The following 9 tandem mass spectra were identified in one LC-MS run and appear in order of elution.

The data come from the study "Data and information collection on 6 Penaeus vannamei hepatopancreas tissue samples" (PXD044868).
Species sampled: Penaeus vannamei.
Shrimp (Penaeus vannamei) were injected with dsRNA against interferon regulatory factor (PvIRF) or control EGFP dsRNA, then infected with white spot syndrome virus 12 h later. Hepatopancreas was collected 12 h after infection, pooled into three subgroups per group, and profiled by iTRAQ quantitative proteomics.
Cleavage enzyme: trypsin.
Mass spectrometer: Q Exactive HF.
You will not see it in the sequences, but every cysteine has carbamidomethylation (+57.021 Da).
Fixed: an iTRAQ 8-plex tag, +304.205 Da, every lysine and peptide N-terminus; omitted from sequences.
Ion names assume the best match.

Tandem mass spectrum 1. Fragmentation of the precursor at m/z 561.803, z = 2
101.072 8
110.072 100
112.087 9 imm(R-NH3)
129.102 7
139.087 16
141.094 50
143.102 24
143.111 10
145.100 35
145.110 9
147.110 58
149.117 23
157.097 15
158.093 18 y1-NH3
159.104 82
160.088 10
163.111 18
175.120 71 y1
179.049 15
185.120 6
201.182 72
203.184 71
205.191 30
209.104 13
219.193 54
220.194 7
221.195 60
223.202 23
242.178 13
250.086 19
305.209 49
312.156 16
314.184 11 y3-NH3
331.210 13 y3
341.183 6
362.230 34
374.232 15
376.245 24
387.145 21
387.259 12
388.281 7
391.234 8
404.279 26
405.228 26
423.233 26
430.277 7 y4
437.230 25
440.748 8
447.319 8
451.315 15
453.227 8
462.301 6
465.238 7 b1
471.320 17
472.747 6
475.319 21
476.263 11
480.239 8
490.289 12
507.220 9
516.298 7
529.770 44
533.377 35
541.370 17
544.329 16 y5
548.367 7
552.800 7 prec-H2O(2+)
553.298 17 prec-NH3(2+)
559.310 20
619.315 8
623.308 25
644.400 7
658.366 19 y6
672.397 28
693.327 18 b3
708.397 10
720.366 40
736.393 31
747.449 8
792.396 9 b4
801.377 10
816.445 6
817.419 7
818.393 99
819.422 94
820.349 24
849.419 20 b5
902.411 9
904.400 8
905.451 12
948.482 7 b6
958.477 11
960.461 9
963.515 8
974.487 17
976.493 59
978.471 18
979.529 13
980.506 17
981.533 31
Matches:
1. CNNVGVR (prob. 0.90)
Modifications: only the fixed ones; Bonds covered: 6 of 6; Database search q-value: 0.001

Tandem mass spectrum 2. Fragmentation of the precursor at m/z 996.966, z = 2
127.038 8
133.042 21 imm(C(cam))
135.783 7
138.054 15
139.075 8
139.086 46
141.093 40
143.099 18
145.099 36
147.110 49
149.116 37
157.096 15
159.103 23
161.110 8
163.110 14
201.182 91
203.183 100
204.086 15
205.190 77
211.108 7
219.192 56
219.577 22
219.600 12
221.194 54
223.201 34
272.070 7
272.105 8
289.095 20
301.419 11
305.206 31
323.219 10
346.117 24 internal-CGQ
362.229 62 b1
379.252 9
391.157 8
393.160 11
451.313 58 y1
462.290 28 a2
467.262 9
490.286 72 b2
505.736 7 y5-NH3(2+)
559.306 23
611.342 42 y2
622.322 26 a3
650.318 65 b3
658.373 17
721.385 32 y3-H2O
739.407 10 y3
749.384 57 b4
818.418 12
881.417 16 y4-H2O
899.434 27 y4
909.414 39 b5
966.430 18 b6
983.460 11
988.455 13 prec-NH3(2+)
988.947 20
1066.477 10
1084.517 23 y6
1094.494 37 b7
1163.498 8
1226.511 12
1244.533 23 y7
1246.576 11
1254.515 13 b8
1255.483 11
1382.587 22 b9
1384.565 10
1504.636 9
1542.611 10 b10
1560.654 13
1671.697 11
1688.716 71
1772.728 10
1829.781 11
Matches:
1. GQCVCGQCQCK (prob. 0.99)
Modifications: only the fixed ones; Bonds covered: 10 of 10; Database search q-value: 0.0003

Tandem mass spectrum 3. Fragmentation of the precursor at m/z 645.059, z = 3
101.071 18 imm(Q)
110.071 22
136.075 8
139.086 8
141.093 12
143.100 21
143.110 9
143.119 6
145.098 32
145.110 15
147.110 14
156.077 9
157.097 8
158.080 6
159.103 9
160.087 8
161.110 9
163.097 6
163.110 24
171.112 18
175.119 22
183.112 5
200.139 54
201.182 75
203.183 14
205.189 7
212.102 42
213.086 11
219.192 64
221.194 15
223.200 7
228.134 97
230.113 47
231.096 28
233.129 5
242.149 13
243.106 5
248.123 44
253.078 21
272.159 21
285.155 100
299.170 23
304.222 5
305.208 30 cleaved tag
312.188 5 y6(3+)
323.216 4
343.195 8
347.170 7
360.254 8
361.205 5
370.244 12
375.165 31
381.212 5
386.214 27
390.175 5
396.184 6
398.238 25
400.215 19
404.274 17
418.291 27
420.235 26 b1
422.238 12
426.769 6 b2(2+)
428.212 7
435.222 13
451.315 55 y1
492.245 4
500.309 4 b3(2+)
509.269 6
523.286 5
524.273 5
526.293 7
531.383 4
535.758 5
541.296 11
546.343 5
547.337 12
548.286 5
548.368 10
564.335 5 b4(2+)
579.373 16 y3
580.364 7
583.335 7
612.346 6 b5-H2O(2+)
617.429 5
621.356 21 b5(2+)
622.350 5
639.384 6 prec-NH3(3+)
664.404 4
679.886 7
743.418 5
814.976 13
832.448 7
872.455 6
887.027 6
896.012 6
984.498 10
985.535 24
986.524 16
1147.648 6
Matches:
1. DKFQNIGAK (prob. 0.90)
Modifications: only the fixed ones; Bonds covered: 7 of 8; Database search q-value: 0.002

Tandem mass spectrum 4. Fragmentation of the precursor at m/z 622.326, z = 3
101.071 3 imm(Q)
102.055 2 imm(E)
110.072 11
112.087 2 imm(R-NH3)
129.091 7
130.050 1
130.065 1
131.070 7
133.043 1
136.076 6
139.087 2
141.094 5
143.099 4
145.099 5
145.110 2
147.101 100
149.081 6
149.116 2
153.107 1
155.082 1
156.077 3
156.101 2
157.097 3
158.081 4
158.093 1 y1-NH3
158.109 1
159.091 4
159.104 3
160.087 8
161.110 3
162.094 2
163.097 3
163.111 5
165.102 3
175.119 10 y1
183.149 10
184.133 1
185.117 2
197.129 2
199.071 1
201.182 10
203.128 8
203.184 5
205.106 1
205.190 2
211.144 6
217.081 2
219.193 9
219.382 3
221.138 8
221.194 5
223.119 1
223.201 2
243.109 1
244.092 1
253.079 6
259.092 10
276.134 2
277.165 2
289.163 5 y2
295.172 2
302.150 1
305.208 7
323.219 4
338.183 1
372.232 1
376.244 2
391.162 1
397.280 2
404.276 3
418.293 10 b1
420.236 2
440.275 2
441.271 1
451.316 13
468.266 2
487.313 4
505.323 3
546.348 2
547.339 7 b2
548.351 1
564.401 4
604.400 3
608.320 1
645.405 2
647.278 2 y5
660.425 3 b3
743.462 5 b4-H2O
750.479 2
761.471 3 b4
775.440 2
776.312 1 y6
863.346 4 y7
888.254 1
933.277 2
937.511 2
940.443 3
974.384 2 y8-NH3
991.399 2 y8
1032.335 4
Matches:
1. IELTIQSENEDNR (prob. 0.90)
Modifications: only the fixed ones; Bonds covered: 10 of 12; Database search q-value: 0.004

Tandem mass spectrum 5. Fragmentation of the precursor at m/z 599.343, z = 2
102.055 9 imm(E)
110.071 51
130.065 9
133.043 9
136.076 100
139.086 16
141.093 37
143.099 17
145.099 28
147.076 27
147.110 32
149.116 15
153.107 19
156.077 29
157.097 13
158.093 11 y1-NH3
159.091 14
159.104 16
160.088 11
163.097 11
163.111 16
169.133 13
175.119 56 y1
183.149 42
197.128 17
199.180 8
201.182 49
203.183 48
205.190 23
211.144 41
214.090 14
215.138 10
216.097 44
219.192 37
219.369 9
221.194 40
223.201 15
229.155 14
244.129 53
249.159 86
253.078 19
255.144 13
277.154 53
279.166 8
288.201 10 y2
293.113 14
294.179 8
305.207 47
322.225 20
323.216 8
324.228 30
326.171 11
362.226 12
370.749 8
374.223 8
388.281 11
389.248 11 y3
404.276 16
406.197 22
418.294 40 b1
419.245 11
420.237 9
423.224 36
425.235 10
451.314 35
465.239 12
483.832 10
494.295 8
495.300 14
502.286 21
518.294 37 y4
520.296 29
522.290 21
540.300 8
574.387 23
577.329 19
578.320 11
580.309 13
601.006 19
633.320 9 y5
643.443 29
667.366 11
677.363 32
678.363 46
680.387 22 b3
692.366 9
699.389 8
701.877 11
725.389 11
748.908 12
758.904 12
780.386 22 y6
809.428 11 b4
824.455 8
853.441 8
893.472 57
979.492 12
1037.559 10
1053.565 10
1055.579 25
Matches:
1. LFDETIR (prob. 0.90)
Modifications: only the fixed ones; Bonds covered: 6 of 6; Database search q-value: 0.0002

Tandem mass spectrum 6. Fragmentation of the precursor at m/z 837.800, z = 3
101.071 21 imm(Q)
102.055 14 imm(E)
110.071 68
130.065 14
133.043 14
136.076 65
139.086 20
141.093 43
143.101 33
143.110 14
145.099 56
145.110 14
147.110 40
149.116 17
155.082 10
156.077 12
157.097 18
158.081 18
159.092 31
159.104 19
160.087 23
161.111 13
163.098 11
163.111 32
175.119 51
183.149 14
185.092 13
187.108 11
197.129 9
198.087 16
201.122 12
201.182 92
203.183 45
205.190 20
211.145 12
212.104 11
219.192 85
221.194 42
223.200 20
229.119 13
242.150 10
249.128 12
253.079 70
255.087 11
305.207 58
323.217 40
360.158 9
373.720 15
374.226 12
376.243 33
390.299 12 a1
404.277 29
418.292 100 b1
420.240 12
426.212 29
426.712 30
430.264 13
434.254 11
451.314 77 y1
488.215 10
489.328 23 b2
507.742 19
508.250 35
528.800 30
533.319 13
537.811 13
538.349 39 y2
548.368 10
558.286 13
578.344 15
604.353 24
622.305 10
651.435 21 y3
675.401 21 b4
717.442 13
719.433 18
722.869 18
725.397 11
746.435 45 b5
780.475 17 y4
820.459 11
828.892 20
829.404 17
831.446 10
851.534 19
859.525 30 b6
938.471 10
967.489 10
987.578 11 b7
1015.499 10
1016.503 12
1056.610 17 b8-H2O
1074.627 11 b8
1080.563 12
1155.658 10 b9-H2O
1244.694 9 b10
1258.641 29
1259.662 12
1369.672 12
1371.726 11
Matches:
1. IAADALQSVASSGNAAEISK (prob. 0.99)
Modifications: only the fixed ones; Bonds covered: 12 of 19; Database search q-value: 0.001

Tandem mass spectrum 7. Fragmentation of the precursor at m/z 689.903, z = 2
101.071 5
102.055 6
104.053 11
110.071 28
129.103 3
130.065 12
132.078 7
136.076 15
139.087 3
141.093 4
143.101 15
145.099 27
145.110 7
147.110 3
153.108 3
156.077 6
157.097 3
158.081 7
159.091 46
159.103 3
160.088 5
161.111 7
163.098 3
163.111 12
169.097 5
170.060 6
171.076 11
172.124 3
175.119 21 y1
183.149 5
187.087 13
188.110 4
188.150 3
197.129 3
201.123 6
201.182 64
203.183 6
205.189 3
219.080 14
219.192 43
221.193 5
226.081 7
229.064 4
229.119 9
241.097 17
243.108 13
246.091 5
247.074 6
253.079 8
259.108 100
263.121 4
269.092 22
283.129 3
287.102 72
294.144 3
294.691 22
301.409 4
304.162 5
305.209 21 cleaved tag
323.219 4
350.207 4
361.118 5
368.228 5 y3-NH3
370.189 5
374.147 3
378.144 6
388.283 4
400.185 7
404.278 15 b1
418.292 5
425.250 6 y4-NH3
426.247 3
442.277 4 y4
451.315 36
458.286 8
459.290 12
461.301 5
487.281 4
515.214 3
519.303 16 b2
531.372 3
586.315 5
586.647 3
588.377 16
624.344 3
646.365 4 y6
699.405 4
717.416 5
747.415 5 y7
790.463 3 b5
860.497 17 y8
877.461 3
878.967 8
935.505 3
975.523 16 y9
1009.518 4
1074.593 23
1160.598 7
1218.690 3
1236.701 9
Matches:
1. VDLTGFGPLR (prob. 0.90)
Modifications: only the fixed ones; Bonds covered: 7 of 9; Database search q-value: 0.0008

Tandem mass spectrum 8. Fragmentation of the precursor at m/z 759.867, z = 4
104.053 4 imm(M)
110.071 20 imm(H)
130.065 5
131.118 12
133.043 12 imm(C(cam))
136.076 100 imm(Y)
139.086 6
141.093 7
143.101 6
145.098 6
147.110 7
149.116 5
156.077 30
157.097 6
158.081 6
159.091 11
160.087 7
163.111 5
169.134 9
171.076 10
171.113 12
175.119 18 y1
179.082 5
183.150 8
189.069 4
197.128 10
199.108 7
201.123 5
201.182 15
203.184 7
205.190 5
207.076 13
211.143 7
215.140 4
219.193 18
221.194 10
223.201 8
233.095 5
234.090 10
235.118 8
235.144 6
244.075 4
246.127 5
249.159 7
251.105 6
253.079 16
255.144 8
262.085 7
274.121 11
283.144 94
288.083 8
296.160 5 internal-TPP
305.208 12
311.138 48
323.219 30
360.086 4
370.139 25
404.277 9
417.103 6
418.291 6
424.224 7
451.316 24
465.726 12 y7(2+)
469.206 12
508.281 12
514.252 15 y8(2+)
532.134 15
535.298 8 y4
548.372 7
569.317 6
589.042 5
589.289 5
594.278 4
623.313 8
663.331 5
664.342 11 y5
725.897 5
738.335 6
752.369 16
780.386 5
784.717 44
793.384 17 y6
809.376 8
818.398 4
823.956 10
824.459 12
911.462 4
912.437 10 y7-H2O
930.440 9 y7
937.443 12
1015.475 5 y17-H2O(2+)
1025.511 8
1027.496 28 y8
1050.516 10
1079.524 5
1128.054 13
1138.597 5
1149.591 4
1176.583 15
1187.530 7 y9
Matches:
1. FYLCTPPTMSSFLCPHEEVFNR (prob. 0.90)
Modifications: only the fixed ones; Bonds covered: 7 of 21; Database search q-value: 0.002

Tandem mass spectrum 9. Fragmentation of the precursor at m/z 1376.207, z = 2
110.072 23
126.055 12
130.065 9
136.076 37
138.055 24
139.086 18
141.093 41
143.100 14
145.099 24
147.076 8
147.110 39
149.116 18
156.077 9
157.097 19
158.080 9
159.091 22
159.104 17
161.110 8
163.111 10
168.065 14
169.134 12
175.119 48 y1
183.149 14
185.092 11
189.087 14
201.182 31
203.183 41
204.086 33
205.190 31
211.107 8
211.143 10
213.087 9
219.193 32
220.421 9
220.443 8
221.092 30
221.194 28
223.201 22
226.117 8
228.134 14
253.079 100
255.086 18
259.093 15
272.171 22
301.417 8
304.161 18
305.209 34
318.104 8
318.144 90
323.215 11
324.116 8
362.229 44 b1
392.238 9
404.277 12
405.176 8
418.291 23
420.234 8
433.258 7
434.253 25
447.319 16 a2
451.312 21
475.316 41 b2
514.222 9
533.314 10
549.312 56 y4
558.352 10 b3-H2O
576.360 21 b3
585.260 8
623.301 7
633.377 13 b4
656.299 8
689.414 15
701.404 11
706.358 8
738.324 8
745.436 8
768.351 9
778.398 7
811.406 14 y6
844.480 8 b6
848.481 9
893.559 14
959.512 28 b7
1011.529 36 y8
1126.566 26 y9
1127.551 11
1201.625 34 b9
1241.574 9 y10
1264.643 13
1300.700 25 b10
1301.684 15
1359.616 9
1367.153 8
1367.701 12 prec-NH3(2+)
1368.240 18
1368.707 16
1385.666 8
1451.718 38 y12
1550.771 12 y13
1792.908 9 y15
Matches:
1. GLTGPNDLEVPIDDSIFDFQVR (prob. 0.99)
Modifications: only the fixed ones; Bonds covered: 14 of 21; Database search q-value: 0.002